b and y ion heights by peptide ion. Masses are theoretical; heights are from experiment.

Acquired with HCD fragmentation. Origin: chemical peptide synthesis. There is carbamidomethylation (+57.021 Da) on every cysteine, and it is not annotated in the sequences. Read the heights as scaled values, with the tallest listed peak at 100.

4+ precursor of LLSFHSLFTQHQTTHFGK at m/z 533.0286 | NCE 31
peak 147.113 7 = y_1; peak 204.134 17 = y_2; peak 227.175 20 = b_2; peak 351.203 19 = y_3; peak 478.241 14 = y_8++
peak 488.262 7 = y_4; peak 542.270 3 = y_9++; peak 556.946 60 = y_14+++; peak 589.309 7 = y_5; peak 592.794 9 = y_10++
peak 605.969 12 = y_15+++; peak 634.980 100 = y_16+++; peak 666.328 16 = y_11++; peak 672.674 75 = y_17+++; peak 685.367 3 = b_6
peak 690.357 21 = y_6; peak 722.870 12 = y_12++; peak 766.386 53 = y_13++; peak 818.416 12 = y_7; peak 834.916 25 = y_14++
peak 908.450 2 = y_15++; peak 955.474 11 = y_8

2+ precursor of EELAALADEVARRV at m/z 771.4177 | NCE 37
peak 259.092 100 = b_2; peak 274.187 12 = y_2; peak 372.177 45 = b_3; peak 422.735 6 = y_7++; peak 430.288 2 = y_3
peak 443.214 24 = b_4; peak 458.254 5 = y_8++; peak 501.326 5 = y_4; peak 514.251 23 = b_5; peak 514.796 9 = y_9++
peak 550.315 11 = y_10++; peak 585.833 12 = y_11++; peak 600.394 9 = y_5; peak 627.335 7 = b_6; peak 642.375 39 = y_12++
peak 698.372 3 = b_7; peak 706.896 20 = y_13++; peak 712.878 39 = b_13++; peak 729.437 33 = y_6; peak 813.399 4 = b_8
peak 844.464 6 = y_7; peak 915.501 12 = y_8; peak 1028.585 10 = y_9; peak 1099.622 9 = y_10; peak 1170.659 9 = y_11
peak 1268.648 4 = b_12; peak 1283.743 2 = y_12

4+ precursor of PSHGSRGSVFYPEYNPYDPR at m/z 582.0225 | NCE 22
peak 175.119 2 = y_1; peak 185.092 1 = b_2; peak 272.172 78 = y_2; peak 324.161 44 = y_5++; peak 381.182 11 = y_6++
peak 387.199 3 = y_3; peak 424.876 4 = b_12+++; peak 433.217 1 = b_9++; peak 462.714 4 = y_7++; peak 467.890 5 = b_13+++
peak 506.752 17 = b_10++; peak 522.244 3 = b_14+++; peak 550.262 9 = y_4; peak 560.258 9 = b_15+++; peak 575.762 3 = y_9++
peak 588.283 68 = b_11++; peak 592.609 2 = b_16+++; peak 636.810 6 = b_12++; peak 647.315 80 = y_5; peak 685.306 3 = b_18+++
peak 701.331 100 = b_13++; peak 761.358 14 = y_6; peak 782.863 35 = b_14++; peak 839.884 26 = b_15++; peak 924.421 4 = y_7
peak 1012.496 3 = b_10; peak 1175.559 6 = b_11

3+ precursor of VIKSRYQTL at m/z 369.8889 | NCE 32
peak 132.102 100 = y_1; peak 213.160 33 = b_2; peak 233.150 19 = y_2; peak 361.208 9 = y_3; peak 767.405 35 = y_6
peak 875.510 10 = b_7; peak 895.500 11 = y_7

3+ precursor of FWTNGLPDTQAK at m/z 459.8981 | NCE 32
peak 147.113 19 = y_1; peak 218.150 20 = y_2; peak 330.172 47 = y_6++; peak 334.155 31 = b_2; peak 346.208 5 = y_3
peak 435.203 8 = b_3; peak 447.256 13 = y_4; peak 549.246 6 = b_4; peak 562.283 14 = y_5; peak 606.267 100 = b_5
peak 659.336 78 = y_6; peak 719.351 4 = b_6

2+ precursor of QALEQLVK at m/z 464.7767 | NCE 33
peak 147.113 100 = y_1; peak 200.103 16 = b_2; peak 244.166 14 = y_4++; peak 246.181 48 = y_2; peak 359.265 14 = y_3
peak 365.229 14 = y_6++; peak 487.324 27 = y_4; peak 616.366 74 = y_5; peak 729.451 47 = y_6; peak 800.488 15 = y_7

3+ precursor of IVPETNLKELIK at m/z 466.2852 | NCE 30
peak 147.113 14 = y_1; peak 213.160 20 = b_2; peak 260.197 6 = y_2; peak 373.281 3 = y_3; peak 429.276 1 = y_7++
peak 479.800 9 = y_8++; peak 502.324 6 = y_4; peak 544.322 10 = y_9++; peak 592.848 100 = y_10++; peak 630.419 6 = y_5
peak 642.382 3 = y_11++; peak 743.503 3 = y_6; peak 857.545 5 = y_7; peak 958.593 19 = y_8; peak 1087.636 8 = y_9

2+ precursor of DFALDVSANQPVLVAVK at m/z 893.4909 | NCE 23
peak 147.113 7 = y_1; peak 246.181 9 = y_2; peak 263.103 11 = b_2; peak 317.218 40 = y_3; peak 334.140 53 = b_3
peak 416.287 11 = y_4; peak 447.224 21 = b_4; peak 562.251 24 = b_5; peak 612.869 9 = y_12++; peak 661.319 34 = b_6
peak 725.492 33 = y_7; peak 726.925 13 = y_14++; peak 748.351 26 = b_7; peak 819.388 11 = b_8; peak 853.551 17 = y_8
peak 933.431 6 = b_9; peak 967.594 40 = y_9; peak 1038.631 61 = y_10; peak 1061.490 15 = b_10; peak 1125.663 100 = y_11
peak 1224.731 34 = y_12; peak 1339.758 45 = y_13; peak 1452.842 7 = y_14; peak 1469.763 13 = b_14; peak 1540.801 7 = b_15